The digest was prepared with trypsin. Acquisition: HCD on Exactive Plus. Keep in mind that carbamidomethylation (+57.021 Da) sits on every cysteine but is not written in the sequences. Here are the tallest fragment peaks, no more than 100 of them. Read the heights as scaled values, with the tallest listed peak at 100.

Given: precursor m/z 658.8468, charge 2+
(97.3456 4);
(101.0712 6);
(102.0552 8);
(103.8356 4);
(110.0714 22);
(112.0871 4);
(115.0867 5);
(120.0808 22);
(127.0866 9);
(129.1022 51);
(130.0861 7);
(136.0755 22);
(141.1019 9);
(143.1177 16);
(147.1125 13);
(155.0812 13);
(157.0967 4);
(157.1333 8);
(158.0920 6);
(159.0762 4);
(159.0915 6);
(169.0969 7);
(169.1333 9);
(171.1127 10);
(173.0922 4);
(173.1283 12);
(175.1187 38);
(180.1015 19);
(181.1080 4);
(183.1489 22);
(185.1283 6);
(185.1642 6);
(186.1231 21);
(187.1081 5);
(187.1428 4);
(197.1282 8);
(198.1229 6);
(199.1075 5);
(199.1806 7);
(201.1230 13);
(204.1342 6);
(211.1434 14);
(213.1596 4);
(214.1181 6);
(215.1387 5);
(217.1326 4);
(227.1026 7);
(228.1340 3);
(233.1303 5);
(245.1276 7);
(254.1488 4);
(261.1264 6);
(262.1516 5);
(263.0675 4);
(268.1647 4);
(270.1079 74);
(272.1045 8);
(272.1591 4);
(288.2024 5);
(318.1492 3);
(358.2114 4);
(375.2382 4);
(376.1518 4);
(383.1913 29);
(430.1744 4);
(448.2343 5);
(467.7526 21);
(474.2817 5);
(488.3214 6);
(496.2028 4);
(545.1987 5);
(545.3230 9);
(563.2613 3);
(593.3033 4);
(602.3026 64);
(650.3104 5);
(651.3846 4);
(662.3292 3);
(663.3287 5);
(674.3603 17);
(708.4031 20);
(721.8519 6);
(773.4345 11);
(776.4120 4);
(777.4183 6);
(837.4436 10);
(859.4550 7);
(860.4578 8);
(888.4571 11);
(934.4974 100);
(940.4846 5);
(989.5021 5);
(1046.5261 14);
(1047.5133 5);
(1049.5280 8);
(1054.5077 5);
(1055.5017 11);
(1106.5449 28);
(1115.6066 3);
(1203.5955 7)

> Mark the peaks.
102.0552: immonium E
112.0871: immonium R-NH3
136.0755: immonium Y
158.0920: y1-NH3
175.1187: y1
183.1489: a2
211.1434: b2
245.1276: y2-NH3
262.1516: y2
268.1647: b3
270.1079: PGD internal
358.2114: y3-NH3
375.2382: y3
383.1913: b4
467.7526: y8++
488.3214: y4
496.2028: PGDPE internal
593.3033: y11-H2O++
602.3026: y11++
651.3846: y5
708.4031: y6
837.4436: y7
934.4974: y8
1049.5280: y9
1106.5449: y10
1203.5955: y11

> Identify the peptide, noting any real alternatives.
LPGDPEGYLLSR
Chance of being right: 99%

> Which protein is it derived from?
Cyclic dehypoxanthine futalosine synthase (mqnC, Q2RHE5), residues 75 to 86 (not unique: other genes encoding it, 2).

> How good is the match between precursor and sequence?
By calculation the m/z is 658.8459, which means an error of +1.4 ppm.

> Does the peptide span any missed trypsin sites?
There are none.